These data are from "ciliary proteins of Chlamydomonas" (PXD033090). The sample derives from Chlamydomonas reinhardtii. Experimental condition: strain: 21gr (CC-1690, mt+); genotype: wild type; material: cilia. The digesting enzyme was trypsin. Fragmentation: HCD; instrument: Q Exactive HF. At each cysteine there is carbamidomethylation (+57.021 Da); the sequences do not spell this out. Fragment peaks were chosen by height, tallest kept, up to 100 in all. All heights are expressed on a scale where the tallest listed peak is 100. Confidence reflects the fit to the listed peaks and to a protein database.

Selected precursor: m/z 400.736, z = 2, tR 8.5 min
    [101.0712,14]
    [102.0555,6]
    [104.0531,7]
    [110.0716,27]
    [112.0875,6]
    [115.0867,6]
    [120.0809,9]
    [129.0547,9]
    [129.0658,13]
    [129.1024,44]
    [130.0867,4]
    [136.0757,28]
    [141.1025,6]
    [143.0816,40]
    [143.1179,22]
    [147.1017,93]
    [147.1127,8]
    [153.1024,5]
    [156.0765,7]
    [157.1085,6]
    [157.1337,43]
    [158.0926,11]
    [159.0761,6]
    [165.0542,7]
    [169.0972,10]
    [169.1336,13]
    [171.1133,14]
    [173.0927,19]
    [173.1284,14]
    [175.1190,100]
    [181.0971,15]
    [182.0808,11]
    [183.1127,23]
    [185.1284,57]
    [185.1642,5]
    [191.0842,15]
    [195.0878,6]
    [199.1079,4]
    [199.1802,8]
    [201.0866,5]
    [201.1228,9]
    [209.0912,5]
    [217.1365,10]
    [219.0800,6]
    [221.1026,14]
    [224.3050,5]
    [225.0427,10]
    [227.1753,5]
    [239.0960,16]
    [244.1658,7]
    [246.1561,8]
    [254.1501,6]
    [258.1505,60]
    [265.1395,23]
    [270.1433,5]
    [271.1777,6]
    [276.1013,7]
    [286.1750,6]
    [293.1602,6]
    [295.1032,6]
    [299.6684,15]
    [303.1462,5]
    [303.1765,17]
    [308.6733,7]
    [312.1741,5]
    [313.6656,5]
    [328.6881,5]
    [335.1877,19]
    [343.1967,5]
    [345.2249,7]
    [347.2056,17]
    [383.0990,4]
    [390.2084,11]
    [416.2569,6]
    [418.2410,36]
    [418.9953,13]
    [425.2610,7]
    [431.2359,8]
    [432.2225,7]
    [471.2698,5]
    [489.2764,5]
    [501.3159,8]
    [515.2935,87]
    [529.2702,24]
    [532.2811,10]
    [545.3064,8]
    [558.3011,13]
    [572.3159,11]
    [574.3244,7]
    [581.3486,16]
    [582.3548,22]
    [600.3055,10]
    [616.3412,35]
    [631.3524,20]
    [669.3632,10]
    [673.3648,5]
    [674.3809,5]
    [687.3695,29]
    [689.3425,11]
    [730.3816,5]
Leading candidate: IATPATAR
Probability: 0.99
Modified residues: none
Monoisotopic mass: 799.4552 Da
Cleavages seen: 6 of 7
Order taken from the database: I1-A2
Peak annotations:
175.1190  y1
515.2935  y5
258.1505  y5^2+
185.1284  b2
157.1337  a2
418.2410  y4
616.3412  y6
335.1877  y7-H2O^2+
347.2056  y3
299.6684  y6-H2O^2+
158.0926  y1-NH3
669.3632  y7-H2O
246.1561  y2
308.6733  y6^2+
286.1750  b3
112.0875  immonium R-NH3
157.1085  y1-H2O
270.1433  int ATP